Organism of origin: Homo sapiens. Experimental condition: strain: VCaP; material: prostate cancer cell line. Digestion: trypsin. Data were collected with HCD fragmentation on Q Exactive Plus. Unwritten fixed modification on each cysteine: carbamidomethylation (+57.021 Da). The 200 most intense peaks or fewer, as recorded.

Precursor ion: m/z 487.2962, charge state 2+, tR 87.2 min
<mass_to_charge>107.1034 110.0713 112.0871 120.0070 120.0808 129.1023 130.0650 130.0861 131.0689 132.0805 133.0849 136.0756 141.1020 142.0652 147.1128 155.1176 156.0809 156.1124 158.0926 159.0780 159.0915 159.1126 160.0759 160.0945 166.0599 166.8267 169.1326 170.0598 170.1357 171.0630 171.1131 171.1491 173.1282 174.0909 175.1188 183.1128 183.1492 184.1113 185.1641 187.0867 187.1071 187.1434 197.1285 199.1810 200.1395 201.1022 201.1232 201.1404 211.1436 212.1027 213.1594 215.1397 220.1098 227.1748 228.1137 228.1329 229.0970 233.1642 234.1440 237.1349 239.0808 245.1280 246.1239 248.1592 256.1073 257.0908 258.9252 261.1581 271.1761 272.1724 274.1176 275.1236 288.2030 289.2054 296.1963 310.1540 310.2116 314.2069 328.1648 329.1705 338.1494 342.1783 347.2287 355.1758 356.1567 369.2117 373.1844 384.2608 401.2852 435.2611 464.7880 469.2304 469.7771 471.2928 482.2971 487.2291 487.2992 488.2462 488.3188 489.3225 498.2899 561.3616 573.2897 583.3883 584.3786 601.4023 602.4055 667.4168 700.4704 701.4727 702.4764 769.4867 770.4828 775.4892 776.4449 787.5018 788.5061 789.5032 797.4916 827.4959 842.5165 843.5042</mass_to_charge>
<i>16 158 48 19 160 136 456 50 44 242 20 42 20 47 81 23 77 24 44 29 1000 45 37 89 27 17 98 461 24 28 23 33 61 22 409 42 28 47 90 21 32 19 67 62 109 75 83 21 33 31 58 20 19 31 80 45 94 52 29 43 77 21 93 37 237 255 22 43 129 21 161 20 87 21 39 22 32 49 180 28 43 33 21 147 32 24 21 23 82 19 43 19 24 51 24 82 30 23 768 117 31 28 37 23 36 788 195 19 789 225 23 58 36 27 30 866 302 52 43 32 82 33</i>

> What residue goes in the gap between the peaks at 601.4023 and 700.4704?
The separation is 99.0681, consistent with valine (V) at residue mass 99.0684.

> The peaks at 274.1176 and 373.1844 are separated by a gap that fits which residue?
The spacing of 99.0668 matches valine (V), whose residue mass is 99.0684.

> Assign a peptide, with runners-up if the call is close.
1) WSVISLLR [0.99]

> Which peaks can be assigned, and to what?
| m/z | ion |
|---|---|
| 175.1188 | y1 |
| 288.2030 | y2 |
| 401.2852 | y3 |
| 601.4023 | y5 |
| 700.4704 | y6 |
| 787.5018 | y7 |
| 274.1176 | b2 |
| 373.1844 | b3 |
| 158.0926 | y1-NH3 |
| 271.1761 | y2-NH3 |
| 384.2608 | y3-NH3 |
| 471.2928 | y4-NH3 |
| 583.3883 | y5-H2O |
| 584.3786 | y5-NH3 |
| 769.4867 | y7-H2O |
| 256.1073 | b2-H2O |
| 355.1758 | b3-H2O |
| 246.1239 | a2 |
| 159.1126 | int. SV-CO |
| 173.1282 | int. IS-CO |
| 183.1128 | int. IS-H2O |
| 185.1641 | int. VI-CO |
| 187.1071 | int. SV |
| 199.1810 | int. LL-CO |
| 201.1232 | int. IS |
| 213.1594 | int. VI |
| 227.1748 | int. LL |
| 296.1963 | int. ISL-H2O |
| 314.2069 | int. ISL |
| 112.0871 | immonium R-NH3 |
| 159.0915 | immonium W |
| 160.0945 | immonium W isotope |
| 275.1236 | b2 isotope |
| 289.2054 | y2 isotope |
| 602.4055 | y5 isotope |
| 701.4727 | y6 isotope |
| 702.4764 | y6 2nd isotope |
| 788.5061 | y7 isotope |
| 789.5032 | y7 2nd isotope |

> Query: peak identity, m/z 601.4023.
mz=601.4023; ion=y5; description=the last 5 residues (ISLLR), charge 1+